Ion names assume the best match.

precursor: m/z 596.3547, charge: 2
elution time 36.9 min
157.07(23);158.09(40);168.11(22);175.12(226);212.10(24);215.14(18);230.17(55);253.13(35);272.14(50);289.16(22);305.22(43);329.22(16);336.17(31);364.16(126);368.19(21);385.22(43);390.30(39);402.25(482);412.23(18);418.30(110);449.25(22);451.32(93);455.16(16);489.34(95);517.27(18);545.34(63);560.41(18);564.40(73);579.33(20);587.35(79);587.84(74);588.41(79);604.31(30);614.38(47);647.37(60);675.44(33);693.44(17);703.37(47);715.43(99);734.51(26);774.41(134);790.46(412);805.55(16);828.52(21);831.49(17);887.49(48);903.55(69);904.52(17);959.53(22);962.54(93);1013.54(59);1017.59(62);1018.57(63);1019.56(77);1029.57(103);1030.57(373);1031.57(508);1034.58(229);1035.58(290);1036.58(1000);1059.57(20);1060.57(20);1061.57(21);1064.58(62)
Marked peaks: 175.12 (y1), 289.16 (y2), 402.25 (y3), 517.27 (y4), 604.31 (y5), 703.37 (y6), 774.41 (y7), 418.30 (b1), 489.34 (b2), 588.41 (b3), 675.44 (b4), 790.46 (b5), 903.55 (b6), 1017.59 (b7), 158.09 (y1-17), 272.14 (y2-17), 385.22 (y3-17), 390.30 (a1), 560.41 (a3), 587.35 (precursor-18^2+), 587.84 (precursor-17^2+), 305.22 (cleaved tag)
Best candidate: (tmtpro)-LAVSDLNR
P(correct): 0.99
Other possibilities: none
Theoretical neutral mass: 1190.6944 Da; Intensity explained: 36%; Bonds covered: 7 of 7; Measured neutral mass: 1190.695 Da; Stretches of unproven order: none

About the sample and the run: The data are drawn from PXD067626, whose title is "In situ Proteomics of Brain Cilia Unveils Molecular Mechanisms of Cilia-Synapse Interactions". Organism(s): Mus musculus. The sample: extract: streptavidin-enriched biotinylated proteins; fraction: fraction 6. Peptides were generated by digestion with trypsin. Peptides were fragmented with HCD.